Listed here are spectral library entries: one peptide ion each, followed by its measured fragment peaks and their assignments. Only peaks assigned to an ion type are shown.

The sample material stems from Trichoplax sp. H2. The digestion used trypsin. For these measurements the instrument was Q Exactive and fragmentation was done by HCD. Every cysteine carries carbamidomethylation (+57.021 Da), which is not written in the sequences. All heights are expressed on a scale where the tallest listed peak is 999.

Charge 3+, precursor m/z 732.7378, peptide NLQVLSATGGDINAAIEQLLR
158.092(108) (y1-17), 173.127(63) (internal LS-28), 175.118(733) (y1), 183.112(100) (internal LS-18), 185.165(53) (internal VL-28), 186.086(95) (internal NA)
200.139(619) (a2), 201.123(120) (internal LS), 213.159(80) (internal VL), 228.133(521) (b2), 242.150(59) (internal LQ), 288.203(391) (y2)
331.125(239) (internal TGGD), 339.165(63) (b3-17), 341.218(84) (internal LQV), 343.159(67) (internal DIN), 356.192(808) (b3), 371.192(60) (internal IEQ)
401.285(183) (y3), 455.260(462) (b4), 529.344(330) (y4), 551.314(81) (b5-17), 568.345(267) (b5), 658.387(999) (y5)
708.408(71) (b7-18), 771.470(921) (y6), 810.438(59) (b8-17), 827.460(65) (b8), 842.508(794) (y7), 913.543(484) (y8)
1027.591(659) (y9), 1056.529(113) (b11)
Match confidence: 99%

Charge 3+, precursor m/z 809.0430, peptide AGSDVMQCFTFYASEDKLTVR
175.119(413) (y1), 216.098(180) (b3), 313.114(352) (b4-18), 331.124(999) (b4), 731.438(238) (y6), 868.919(766) (y14(2+))
924.432(748) (y15-17(2+)), 947.521(304) (y8), 998.467(750) (y16(2+)), 1018.549(666) (y9), 1181.614(369) (y10), 1429.728(214) (y12)
Match confidence: 99%

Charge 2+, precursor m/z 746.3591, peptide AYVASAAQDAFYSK
115.087(38) (internal AA-28), 129.102(247) (y1-18), 130.086(50) (y1-17), 136.075(424) (imm Y), 143.081(41) (internal AA), 143.118(63) (internal VA-28)
147.112(133) (y1), 171.112(52) (internal VA), 207.113(632) (a2), 234.144(130) (y2), 235.107(999) (b2), 334.174(316) (b3)
397.207(151) (y3), 544.275(133) (y4), 615.313(83) (y5), 929.432(202) (y8), 1000.461(78) (y9), 1087.495(234) (y10)
1158.528(224) (y11)
Match confidence: 99%

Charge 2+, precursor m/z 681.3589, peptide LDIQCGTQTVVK
101.071(138) (imm Q), 129.102(522) (y1-18), 130.086(235) (y1-17), 133.043(148) (imm C(cam)), 147.113(532) (y1), 201.123(486) (a2)
229.118(579) (b2), 246.180(265) (y2), 342.201(176) (b3), 732.425(190) (y7), 892.454(999) (y8), 1003.490(279) (y9-17)
1020.498(214) (y9)
Match confidence: 99%

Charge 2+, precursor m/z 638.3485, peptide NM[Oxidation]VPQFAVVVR
101.071(41) (imm Q), 120.081(79) (imm F), 143.118(136) (internal AV-28), 171.113(91) (internal AV), 175.119(77) (y1), 197.129(15) (internal VP)
198.087(61) (b2-64), 226.118(56) (internal PQ), 245.058(69) (b2-17), 262.085(999) (b2), 274.186(17) (y2), 297.155(129) (b3-64)
343.144(15) (b3-18), 344.128(14) (b3-17), 361.153(167) (b3), 373.257(14) (y3), 444.221(17) (internal PQFA), 458.275(87) (y8(2+))
543.288(18) (internal PQFAV), 690.426(23) (y6), 818.482(21) (y7), 898.516(16) (y8-17), 915.540(937) (y8), 1014.612(134) (y9)
Match confidence: 99%